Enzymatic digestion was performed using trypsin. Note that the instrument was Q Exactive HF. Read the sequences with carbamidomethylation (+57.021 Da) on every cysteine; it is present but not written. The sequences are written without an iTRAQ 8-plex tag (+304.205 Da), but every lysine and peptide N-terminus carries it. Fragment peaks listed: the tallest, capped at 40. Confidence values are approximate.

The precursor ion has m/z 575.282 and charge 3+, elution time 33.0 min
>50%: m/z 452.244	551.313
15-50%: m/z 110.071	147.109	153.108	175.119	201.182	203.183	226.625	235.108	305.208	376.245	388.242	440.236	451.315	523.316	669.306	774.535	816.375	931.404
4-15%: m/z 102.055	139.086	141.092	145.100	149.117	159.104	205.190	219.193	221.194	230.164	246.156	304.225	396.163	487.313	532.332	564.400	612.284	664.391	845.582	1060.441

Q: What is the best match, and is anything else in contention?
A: M[Oxidation]VLEN[Deamidated]FGGDGHAR - 0.99

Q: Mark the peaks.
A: 102.055 = immonium E, 110.071 = immonium H, 175.119 = y1+, 246.156 = y2+, 440.236 = y4+, 452.244 = b1+, 523.316 = a2+, 551.313 = b2+, 612.284 = y6+, 669.306 = y7+, 816.375 = y8+, 931.404 = y9+, 1060.441 = y10+

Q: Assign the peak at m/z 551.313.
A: That's b2+ at m/z 551.313, in other words the first 2 residues (MV), charge 1+.